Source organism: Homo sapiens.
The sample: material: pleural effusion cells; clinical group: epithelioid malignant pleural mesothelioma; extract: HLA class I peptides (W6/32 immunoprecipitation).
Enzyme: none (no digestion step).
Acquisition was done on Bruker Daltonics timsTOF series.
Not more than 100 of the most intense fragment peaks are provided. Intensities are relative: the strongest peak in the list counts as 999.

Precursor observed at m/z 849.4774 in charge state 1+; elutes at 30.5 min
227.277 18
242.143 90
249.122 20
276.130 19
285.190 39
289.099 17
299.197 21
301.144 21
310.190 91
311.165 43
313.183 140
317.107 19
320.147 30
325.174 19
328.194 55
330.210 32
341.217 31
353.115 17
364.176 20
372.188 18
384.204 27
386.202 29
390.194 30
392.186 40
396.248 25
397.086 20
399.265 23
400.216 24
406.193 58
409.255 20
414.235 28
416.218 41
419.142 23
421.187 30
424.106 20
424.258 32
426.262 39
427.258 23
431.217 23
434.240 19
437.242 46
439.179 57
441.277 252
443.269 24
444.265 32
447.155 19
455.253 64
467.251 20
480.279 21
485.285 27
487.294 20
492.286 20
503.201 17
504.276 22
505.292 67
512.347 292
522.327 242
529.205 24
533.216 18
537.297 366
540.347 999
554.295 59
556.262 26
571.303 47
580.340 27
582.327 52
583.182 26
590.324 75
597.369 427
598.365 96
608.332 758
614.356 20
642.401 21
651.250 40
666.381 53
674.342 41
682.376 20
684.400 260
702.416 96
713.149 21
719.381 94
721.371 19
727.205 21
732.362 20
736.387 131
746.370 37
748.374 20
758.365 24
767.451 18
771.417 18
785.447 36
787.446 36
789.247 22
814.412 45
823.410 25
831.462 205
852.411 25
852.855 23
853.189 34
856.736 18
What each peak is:
537.297  y5
608.332  y6 +A
736.387  y7 +Q
242.143  b2 +IQ
313.183  b3 +A
441.277  b4 +K
540.347  b5 +V
597.369  b6 +G
684.400  b7 +S
590.324  y6-H2O
719.381  y7-NH3
424.258  b4-NH3
522.327  b5-H2O
580.340  b6-NH3
666.381  b7-H2O
285.190  a3
512.347  a5
831.462  prec-H2O
328.194  int QAK
427.258  int QAKV
598.365  b6 M+1
Assignment: IQAKVGSF (confident)
PTMs: none
Backbone bonds with an ion: 7 of 7
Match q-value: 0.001
Order not shown by the fragments: none